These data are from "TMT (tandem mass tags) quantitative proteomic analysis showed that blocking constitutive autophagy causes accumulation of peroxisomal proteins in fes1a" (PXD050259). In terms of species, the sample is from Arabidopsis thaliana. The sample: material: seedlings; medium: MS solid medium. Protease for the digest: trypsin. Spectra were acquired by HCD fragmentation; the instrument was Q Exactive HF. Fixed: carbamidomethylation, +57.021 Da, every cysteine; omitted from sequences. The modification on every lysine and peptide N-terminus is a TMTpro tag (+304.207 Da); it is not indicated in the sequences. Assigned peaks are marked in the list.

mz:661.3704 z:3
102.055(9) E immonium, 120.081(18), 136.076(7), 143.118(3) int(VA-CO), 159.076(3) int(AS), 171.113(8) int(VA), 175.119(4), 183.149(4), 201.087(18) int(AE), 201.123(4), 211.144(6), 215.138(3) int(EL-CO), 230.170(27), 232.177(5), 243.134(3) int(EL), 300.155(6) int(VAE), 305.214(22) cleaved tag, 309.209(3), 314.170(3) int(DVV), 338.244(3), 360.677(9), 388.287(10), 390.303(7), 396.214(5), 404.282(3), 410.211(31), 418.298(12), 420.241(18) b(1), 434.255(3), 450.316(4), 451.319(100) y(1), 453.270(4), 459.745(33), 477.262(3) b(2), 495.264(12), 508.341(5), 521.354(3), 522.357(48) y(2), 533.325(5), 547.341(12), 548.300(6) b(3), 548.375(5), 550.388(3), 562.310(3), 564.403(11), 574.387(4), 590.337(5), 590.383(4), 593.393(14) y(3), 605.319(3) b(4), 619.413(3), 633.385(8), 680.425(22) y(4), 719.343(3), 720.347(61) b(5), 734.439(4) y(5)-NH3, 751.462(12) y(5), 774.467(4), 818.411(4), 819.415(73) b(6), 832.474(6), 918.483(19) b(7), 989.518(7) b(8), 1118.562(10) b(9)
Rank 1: N[+0.9840]GAGDVVAELASAAK (99%)
Formula: C73[13C]14H146N18[15N]4O29
Monoisotopic mass: 1981.0977 Da
Error: -4.2 ppm
Neutral mass: 1981.089 Da